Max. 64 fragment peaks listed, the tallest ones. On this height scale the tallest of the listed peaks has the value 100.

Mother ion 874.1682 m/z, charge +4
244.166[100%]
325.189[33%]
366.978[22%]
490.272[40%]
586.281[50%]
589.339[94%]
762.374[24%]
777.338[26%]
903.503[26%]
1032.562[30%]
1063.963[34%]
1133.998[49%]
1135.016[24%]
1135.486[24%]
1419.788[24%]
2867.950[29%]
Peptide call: SHDTAHQTSDANDSTIKVDDGAPVQTNVVVM[Oxidation]PK, weak, 60%
Observed mass: 3492.644 Da
Peak annotations:
244.166[100%] y(2)
325.189[33%] int(PVQ)
366.978[22%] unknown
490.272[40%] y(4)
586.281[50%] unknown
589.339[94%] y(5)
762.374[24%] unknown
777.338[26%] b(7)
903.503[26%] y(8)
1032.562[30%] unknown
1063.963[34%] unknown
1133.998[49%] b(22)++
1135.016[24%] unknown
1135.486[24%] unknown
1419.788[24%] unknown
2867.950[29%] unknown

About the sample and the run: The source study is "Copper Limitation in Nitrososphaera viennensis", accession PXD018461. The sample was prepared from Nitrososphaera viennensis EN76. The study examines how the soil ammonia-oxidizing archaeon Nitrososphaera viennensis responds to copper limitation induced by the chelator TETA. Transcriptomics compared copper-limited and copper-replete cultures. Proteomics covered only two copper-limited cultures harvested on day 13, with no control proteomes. Sample details: strain: EN76; material: cells; treatment: copper limitation (TETA chelator); time: 13 days; extract: TRIzol protein extract. Peptides were generated by digestion with trypsin. Instrument: Q Exactive Plus. Fragment peaks have been charge-reduced to 1+ wherever their charge could be determined.